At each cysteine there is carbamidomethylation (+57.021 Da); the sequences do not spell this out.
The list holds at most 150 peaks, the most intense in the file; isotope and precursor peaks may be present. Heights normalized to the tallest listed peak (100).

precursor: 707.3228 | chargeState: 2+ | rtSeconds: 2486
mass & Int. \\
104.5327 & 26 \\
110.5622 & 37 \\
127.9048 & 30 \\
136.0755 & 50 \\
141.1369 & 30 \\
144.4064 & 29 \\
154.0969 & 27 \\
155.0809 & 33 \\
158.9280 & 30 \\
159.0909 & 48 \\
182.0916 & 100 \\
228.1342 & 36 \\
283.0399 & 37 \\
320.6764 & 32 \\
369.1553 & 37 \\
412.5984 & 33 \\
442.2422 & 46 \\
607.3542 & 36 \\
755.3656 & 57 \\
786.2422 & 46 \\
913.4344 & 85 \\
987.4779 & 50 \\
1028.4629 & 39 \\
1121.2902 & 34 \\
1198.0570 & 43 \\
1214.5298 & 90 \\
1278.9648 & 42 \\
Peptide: QAWDGTYSQTTR
Conf.: 0.90
Alternatives: none found
Modified residues: none
Elemental formula: C60H88N18O22
Calculated mass: 1412.6321 Da
Matched intensity: 43%
Backbone bonds with an ion: 4 of 11
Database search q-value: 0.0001
Species: Sparus aurata
Observed mass: 1412.631 Da
Annotated peaks: 755.3656 y6 | 913.4344 y8 | 1028.4629 y9 | 1214.5298 y10 | 182.0916 b2-H2O | 369.1553 b3-NH3 | 136.0755 Y immonium | 159.0909 W immonium

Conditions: Biological source: Sparus aurata. Experimental condition: material: liver; trial: overcrowding; time: 54 days. Digestion of the proteins employed trypsin. MS used: Q Exactive.